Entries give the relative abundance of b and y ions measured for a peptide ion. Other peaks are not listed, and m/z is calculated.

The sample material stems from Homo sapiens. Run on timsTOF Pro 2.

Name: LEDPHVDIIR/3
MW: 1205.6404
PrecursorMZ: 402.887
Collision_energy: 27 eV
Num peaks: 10
358.161 47 b3
376.724 71 y6²⁺
401.287 29 y3
425.251 100 y7²⁺
516.314 54 y4
547.285 25 y9²⁺
615.382 69 y5
691.341 21 b6
752.441 38 y6
849.494 23 y7

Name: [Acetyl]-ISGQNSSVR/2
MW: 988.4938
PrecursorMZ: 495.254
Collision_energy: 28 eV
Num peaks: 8
243.134 100 b2
300.155 67 b3
428.214 77 b4
448.251 76 y4
629.289 82 b6
690.353 52 y6
747.374 55 y7
834.406 58 y8

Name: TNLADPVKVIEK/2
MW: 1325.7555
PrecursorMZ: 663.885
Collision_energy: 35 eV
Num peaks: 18
216.098 52 b2
276.155 45 y2
329.182 68 b3
389.239 45 y3
400.219 90 b4
488.308 59 y4
515.246 51 b5
612.299 42 b6
616.403 44 y5
711.367 42 b7
715.471 29 y6
812.524 100 y7
927.551 52 y8
938.531 24 b9
998.588 95 y9
1051.615 46 b10
1111.672 48 y10
1180.657 41 b11

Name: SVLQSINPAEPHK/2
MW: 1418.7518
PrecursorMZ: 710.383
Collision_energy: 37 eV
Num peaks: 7
300.192 92 b3
381.224 81 y3
428.250 100 b4
678.357 18 y6
792.400 93 y7
992.516 59 y9
1120.575 58 y10

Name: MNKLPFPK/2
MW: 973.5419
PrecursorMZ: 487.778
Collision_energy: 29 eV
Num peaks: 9
244.166 61 y2
246.091 57 b2
487.270 38 b4
488.287 46 y4
584.323 22 b5
601.371 100 y5
729.466 78 y6
731.391 97 b6
843.509 23 y7

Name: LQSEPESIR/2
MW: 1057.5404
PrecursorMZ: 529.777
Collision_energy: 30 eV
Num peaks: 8
242.150 27 b2
375.235 14 y3
504.278 29 y4
601.330 33 y5
684.320 19 b6
730.373 31 y6
817.405 100 y7
945.464 14 y8

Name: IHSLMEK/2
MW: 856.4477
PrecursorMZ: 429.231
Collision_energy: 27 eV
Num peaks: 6
251.150 56 b2
338.182 12 b3
520.280 100 y4
582.307 40 b5
607.312 78 y5
744.371 50 y6

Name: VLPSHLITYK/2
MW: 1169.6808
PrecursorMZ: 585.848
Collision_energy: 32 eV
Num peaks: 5
411.224 93 y3
524.308 100 y4
637.392 85 y5
774.451 72 y6
958.536 91 y8

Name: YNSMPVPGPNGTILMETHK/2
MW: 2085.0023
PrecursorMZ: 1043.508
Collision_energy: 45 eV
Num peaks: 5
385.219 100 y3
496.186 51 b4
692.307 66 b6
789.360 71 b7
1394.710 41 y13

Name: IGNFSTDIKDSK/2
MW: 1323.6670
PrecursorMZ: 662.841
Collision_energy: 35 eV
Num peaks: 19
234.145 42 y2
285.156 76 b3
349.172 24 y3
432.224 57 b4
477.267 74 y4
519.256 42 b5
590.351 47 y5
620.304 37 b6
705.378 26 y6
735.331 43 b7
806.425 96 y7
848.415 36 b8
893.457 100 y8
976.510 40 b9
1040.526 11 y9
1091.537 43 b10
1154.569 40 y10
1178.569 23 b11
1211.590 50 y11